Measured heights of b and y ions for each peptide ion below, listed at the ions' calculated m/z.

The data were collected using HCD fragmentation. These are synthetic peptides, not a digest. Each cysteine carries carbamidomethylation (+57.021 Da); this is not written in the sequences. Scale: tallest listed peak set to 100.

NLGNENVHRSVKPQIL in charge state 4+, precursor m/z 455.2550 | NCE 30
132.102 = 100% [y1]
228.134 = 22% [b2]
245.186 = 22% [y2]
285.156 = 4% [b3]
470.297 = 19% [y4]
470.801 = 11% [y8++]
511.955 = 10% [y13+++]
525.278 = 25% [b14+++]
530.962 = 47% [y14+++]
539.330 = 35% [y9++]
562.973 = 7% [b15+++]
568.657 = 9% [y15+++]
588.864 = 24% [y10++]
645.886 = 35% [y11++]
710.407 = 31% [y12++]
795.939 = 21% [y14++]

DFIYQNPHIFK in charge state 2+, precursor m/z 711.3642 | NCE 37
147.113 = 13% [y1]
263.103 = 100% [b2]
294.181 = 22% [y2]
376.187 = 17% [b3]
407.265 = 15% [y3]
523.775 = 1% [y8++]
539.250 = 1% [b4]
544.324 = 18% [y4]
641.377 = 43% [y5]
667.309 = 1% [b5]
755.420 = 9% [y6]
781.352 = 1% [b6]
883.478 = 7% [y7]
1015.463 = 1% [b8]
1046.542 = 17% [y8]
1159.626 = 3% [y9]

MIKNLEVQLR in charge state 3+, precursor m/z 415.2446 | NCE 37
175.119 = 90% [y1]
244.138 = 1% [b4++]
245.132 = 6% [b2]
288.203 = 65% [y2]
373.227 = 2% [b3]
416.262 = 72% [y3]
487.270 = 19% [b4]
500.301 = 5% [y8++]
515.330 = 100% [y4]
600.354 = 6% [b5]
644.373 = 33% [y5]
729.396 = 2% [b6]
757.457 = 23% [y6]
871.500 = 50% [y7]
999.595 = 3% [y8]

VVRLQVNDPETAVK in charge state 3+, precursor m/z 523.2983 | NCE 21
147.113 = 7% [y1]
199.144 = 12% [b2]
246.181 = 2% [y2]
298.698 = 27% [b5++]
317.218 = 1% [y3]
322.684 = 48% [y6++]
348.232 = 18% [b6++]
355.245 = 4% [b3]
380.198 = 11% [y7++]
405.253 = 28% [b7++]
418.266 = 4% [y4]
437.219 = 12% [y8++]
462.767 = 68% [b8++]
468.329 = 2% [b4]
486.753 = 8% [y9++]
511.293 = 1% [b9++]
547.309 = 7% [y5]
596.388 = 45% [b5]
644.361 = 100% [y6]
661.857 = 3% [b12++]
685.375 = 39% [y12++]
695.456 = 30% [b6]
734.910 = 20% [y13++]
759.388 = 45% [y7]
809.499 = 6% [b7]
873.431 = 44% [y8]
924.526 = 21% [b8]
972.500 = 9% [y9]

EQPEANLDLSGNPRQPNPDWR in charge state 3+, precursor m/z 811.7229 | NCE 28
175.119 = 5% [y1]
258.108 = 19% [b2]
361.198 = 39% [y2]
583.297 = 5% [y9++]
712.345 = 9% [y12++]
768.887 = 15% [y13++]
784.374 = 5% [y6]
826.400 = 33% [y14++]
882.942 = 15% [y15++]
939.964 = 23% [y16++]
975.482 = 36% [y17++]
1040.004 = 6% [y18++]
1088.530 = 100% [y19++]

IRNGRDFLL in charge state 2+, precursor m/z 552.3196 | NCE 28
132.102 = 8% [y1]
245.186 = 5% [y2]
270.192 = 3% [b2]
299.183 = 2% [b5++]
356.696 = 70% [b6++]
384.235 = 2% [b3]
430.230 = 8% [b7++]
486.772 = 22% [b8++]
495.778 = 100% [y8++]
720.404 = 4% [y6]
834.447 = 19% [y7]

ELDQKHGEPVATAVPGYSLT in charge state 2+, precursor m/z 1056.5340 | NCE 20
637.319 = 100% [y6]
736.388 = 8% [y7]
738.378 = 9% [b14++]
815.415 = 3% [b16++]
877.957 = 3% [y17++]
896.947 = 12% [b17++]
908.472 = 2% [y9]
937.437 = 9% [b8]
940.463 = 6% [b18++]
997.005 = 14% [b19++]
1034.490 = 3% [b9]
1133.559 = 3% [b10]
1175.631 = 7% [y12]
1204.596 = 4% [b11]
1305.643 = 3% [b12]
1376.680 = 3% [b13]
1475.749 = 63% [b14]

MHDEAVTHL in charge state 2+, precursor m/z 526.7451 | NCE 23
132.102 = 2% [y1]
269.107 = 85% [b2]
269.161 = 20% [y2]
370.208 = 13% [y3]
384.134 = 13% [b3]
461.225 = 98% [y8++]
469.277 = 6% [y4]
513.176 = 7% [b4]
540.314 = 7% [y5]
584.213 = 8% [b5]
669.357 = 12% [y6]
683.282 = 13% [b6]
784.384 = 100% [y7]
921.442 = 16% [y8]